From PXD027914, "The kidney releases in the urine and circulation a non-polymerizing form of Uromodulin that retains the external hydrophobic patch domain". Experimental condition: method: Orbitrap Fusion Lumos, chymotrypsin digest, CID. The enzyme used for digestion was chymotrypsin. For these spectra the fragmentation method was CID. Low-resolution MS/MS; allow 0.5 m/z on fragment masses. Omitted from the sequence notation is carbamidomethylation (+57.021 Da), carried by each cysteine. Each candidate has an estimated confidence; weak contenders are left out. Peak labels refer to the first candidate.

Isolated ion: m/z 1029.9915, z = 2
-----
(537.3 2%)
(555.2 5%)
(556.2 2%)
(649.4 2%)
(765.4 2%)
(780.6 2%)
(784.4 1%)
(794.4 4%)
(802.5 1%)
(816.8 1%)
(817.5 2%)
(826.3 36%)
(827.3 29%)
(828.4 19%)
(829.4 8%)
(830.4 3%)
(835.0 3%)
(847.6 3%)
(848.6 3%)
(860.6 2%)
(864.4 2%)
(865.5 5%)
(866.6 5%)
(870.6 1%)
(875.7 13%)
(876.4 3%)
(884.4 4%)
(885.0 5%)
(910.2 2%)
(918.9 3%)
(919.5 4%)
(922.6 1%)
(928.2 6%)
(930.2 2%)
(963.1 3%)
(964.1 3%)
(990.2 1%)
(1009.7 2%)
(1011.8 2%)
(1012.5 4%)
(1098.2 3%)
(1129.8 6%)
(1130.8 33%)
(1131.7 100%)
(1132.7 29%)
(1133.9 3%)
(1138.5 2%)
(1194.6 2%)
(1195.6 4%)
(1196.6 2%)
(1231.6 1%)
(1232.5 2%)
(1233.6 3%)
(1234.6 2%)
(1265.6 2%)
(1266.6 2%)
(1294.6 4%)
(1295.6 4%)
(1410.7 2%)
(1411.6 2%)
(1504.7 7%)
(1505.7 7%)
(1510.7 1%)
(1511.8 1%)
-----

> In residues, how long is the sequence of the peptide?
It has 22 residues.

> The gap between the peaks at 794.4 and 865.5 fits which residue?
With a residue mass of 71.0, alanine (A) matches the gap of 71.1.

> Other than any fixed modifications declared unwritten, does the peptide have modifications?
No, none to report.

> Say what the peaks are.
| m/z | ion |
|---|---|
| 537.3 | b(6)-H2O |
| 555.2 | b(6) |
| 556.2 | b(6) isotope |
| 765.4 | y(7) |
| 794.4 | b(9) |
| 864.4 | y(8) |
| 865.5 | b(10) |
| 875.7 | b(20)-H2O^2 |
| 1194.6 | y(12) |
| 1195.6 | b(14) |
| 1196.6 | b(14) isotope |
| 1294.6 | b(15) |
| 1295.6 | b(15) isotope |
| 1504.7 | y(16) |
| 1505.7 | y(16) isotope |
| 1510.7 | b(17) |
| 1511.8 | b(17) isotope |

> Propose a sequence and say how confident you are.
#1 HSGSSVPAAAGSSVVSESAVSW (confident, 99%)

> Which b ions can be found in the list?
b6, b9, b10, b14, b15 and b17.

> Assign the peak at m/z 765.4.
Identity of m/z 765.4: y(7) - the last 7 residues (SESAVSW), charge 1+.